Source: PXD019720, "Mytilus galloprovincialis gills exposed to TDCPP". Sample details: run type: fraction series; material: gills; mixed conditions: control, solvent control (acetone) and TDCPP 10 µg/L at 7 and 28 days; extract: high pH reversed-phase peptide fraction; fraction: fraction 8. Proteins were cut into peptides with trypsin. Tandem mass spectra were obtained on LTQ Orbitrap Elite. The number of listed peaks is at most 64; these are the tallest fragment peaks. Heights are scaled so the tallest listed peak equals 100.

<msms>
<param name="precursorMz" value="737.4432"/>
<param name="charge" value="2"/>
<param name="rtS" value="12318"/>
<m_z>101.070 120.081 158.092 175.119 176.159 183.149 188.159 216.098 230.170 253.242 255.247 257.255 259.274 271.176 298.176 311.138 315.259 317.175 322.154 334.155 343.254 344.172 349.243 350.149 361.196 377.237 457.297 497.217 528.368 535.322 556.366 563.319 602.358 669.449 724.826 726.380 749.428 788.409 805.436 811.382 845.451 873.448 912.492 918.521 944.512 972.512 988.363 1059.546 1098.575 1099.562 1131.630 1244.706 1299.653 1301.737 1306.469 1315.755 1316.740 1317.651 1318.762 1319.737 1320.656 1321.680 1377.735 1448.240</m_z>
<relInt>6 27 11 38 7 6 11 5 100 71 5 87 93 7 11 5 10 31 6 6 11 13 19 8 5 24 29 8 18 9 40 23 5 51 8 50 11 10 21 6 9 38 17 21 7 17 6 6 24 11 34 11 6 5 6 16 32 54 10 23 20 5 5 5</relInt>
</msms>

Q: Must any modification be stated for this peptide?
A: Yes, specifically a TMT 6/10/11-plex tag on the N-terminus.

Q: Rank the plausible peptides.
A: [TMT6plex]-LNVLPLSFWR [99%]

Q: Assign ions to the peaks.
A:
mz,ion
230.170,cleaved tag
669.449,b4
556.366,b3
175.119,y1
1131.630,y9
457.297,b2
120.081,immonium F
918.521,y7
805.436,y6
528.368,a3
344.172,y2-NH3
158.092,y1-NH3
343.254,b1
298.176,internal PLS
788.409,y6-NH3
315.259,a1
361.196,y2
Another precursor seems to contribute: [TMT6plex]-FWYFVSQLR (2+), giving b2 563.319, y5 602.358, b3 726.380, y6 749.428, b4 873.448, y7 912.492, b5 972.512, b6 1059.546, y8 1098.575